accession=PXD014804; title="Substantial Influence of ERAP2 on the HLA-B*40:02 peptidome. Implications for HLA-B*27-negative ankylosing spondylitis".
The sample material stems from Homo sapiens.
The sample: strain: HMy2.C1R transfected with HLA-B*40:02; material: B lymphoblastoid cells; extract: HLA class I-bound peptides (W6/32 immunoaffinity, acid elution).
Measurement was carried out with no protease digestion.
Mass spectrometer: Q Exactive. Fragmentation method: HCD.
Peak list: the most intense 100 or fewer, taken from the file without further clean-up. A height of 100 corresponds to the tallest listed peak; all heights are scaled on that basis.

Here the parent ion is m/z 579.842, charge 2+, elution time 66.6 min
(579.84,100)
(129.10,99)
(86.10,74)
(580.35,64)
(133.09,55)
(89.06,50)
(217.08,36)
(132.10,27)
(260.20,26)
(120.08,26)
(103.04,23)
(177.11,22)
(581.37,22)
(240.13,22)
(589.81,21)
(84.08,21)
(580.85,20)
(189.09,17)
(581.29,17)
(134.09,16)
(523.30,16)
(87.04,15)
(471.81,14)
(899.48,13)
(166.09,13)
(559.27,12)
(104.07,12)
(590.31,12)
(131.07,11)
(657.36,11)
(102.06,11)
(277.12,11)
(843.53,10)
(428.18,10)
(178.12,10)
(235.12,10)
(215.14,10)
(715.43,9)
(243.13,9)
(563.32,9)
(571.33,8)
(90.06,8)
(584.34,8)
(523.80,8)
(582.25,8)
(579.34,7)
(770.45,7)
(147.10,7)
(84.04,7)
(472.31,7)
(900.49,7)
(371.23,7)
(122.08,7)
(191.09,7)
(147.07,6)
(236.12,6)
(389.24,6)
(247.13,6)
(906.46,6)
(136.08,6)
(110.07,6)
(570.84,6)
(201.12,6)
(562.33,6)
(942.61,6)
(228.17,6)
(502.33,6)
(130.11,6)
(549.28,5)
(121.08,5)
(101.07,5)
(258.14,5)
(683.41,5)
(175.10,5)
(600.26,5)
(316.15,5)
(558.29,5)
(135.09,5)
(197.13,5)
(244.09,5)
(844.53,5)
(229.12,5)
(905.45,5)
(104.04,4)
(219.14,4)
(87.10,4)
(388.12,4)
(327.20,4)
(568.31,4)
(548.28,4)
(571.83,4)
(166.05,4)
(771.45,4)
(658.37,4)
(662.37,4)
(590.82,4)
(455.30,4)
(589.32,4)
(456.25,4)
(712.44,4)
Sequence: SEVKNVLEKL [secure, 99%]
PTMs: none
Formula: C51H91N13O17
Theoretical neutral mass: 1157.6656 Da
Share of listed intensity explained: 42%
Backbone bonds with an ion: 8 of 9
Species: Homo sapiens
Annotation: parent^2 (579.84), imm(L/I) (86.10), parent^2 13C (580.35), b(2) (217.08), y(1) (132.10), y(2) (260.20), imm(K-17) (84.08), parent^2 13C2 (580.85), a(2) (189.09), y(8)^2 (471.81), b(8) (899.48), b(6) (657.36), imm(E) (102.06), y(7) (843.53), y(6) (715.43), parent-17^2 (571.33), b(7) (770.45), imm(E-18) (84.04), y(8)^2 13C (472.31), b(8) 13C (900.49), y(3)-18 (371.23), y(3) (389.24), y(4) (502.33), b(3) (316.15), b(5) (558.29), y(7) 13C (844.53), imm(L/I) 13C (87.10), internal-NVL (327.20), b(7) 13C (771.45), b(6) 13C (658.37), internal-KNVL (455.30), internal-NVLE (456.25)